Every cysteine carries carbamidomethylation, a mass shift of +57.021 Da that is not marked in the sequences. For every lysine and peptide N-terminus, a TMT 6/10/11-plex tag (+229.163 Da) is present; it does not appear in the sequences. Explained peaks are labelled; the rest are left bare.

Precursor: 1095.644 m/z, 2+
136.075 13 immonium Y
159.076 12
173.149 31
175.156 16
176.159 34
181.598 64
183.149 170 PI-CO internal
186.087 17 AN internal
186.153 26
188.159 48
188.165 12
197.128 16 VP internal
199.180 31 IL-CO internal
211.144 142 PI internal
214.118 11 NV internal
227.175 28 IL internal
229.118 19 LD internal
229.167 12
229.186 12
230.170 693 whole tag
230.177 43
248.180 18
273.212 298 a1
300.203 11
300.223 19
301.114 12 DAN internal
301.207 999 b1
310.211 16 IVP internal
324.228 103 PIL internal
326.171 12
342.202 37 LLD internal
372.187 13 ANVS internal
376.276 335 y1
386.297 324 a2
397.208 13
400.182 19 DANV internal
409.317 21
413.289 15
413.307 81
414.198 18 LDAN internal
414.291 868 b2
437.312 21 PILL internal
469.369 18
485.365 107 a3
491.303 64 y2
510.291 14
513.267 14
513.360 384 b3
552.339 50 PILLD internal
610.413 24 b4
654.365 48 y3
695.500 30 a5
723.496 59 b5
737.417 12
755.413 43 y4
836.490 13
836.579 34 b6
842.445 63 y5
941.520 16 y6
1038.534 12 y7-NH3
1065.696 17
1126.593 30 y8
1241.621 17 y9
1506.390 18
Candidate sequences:
* AIVPILLDANVSTYDK (almost certain, 99%)
Calculated monoisotopic mass: 2189.2713 Da | Intensity explained: 90% | Cleavages seen: 14 of 15 | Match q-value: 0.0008 | From protein: Syntaxin-binding protein 1 (Stxbp1, P61765) | Position in protein: 389-404 | Organism: Rattus norvegicus | Stretches of unproven order: A9-N10

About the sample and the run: Sample source (organism): Rattus norvegicus. Proteolysis: trypsin. MS instrument: Orbitrap Fusion | fragmentation: HCD.